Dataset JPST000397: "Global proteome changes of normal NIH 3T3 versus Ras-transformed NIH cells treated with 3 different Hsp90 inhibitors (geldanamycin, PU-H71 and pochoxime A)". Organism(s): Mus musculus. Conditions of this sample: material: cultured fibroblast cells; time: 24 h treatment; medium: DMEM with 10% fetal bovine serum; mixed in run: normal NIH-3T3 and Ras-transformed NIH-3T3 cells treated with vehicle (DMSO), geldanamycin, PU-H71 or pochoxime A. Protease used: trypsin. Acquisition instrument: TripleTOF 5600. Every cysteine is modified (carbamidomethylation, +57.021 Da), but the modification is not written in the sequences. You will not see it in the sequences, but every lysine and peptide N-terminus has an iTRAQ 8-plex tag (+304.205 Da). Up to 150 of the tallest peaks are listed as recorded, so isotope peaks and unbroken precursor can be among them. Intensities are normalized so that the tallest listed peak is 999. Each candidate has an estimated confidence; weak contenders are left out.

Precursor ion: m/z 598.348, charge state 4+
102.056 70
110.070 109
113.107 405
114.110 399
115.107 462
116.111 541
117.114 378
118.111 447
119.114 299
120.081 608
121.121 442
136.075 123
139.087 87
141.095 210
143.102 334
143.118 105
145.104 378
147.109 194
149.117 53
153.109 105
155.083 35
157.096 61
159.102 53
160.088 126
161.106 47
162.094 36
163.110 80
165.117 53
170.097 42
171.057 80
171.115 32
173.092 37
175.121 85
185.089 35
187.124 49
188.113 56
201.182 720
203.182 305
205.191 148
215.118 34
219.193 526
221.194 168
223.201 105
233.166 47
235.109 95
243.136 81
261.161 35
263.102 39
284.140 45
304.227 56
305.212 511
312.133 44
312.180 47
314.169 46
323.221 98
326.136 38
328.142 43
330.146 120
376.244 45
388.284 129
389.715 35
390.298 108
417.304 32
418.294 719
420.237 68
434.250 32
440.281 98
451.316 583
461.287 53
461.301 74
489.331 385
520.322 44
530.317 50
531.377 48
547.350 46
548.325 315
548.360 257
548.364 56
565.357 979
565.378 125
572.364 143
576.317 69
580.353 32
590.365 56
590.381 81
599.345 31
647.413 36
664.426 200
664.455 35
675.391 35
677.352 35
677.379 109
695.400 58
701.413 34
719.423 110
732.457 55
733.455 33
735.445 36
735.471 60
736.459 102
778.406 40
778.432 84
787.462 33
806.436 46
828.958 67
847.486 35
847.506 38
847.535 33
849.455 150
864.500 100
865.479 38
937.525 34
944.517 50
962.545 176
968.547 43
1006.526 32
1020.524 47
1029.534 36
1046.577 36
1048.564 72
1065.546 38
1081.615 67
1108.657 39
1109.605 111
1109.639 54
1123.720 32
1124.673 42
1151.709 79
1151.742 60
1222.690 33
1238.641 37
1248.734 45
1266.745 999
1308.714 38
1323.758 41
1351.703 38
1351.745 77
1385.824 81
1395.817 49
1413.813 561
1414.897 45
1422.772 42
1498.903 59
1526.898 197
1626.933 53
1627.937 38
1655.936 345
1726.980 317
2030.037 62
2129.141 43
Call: IATEKDFLEAVNK (90%)
Mods: only the fixed ones
Matched intensity: 51%
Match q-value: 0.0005
Protein: 26S proteasome regulatory subunit 7 (Psmc2, P46471)
Observed mass: 2389.363 Da
Residues the ladder does not order: none
What each peak is: 113.11 tag reporter, 114.11 tag reporter, 115.11 tag reporter, 116.11 tag reporter, 117.11 tag reporter, 118.11 tag reporter, 119.11 tag reporter, 121.12 tag reporter, 173.09 internal-AT, 233.17 internal-FL-CO, 261.16 internal-FL, 263.10 internal-DF, 305.21 intact tag, 314.17 internal-LEA, 390.30 a1, 418.29 b1, 451.32 y1, 489.33 b2, 547.35 y2-H2O, 565.36 y2, 572.36 b3-H2O, 590.38 b3, 664.43 y3, 695.40 internal-KDF, 701.41 b4-H2O, 719.42 b4, 847.49 y5-NH3, 864.50 y5, 1123.72 a5, 1151.71 b5, 1248.73 b6-H2O, 1266.75 b6, 1385.82 a7, 1413.81 b7, 1498.90 a8, 1526.90 b8, 1627.94 a9, 1655.94 b9, 1726.98 b10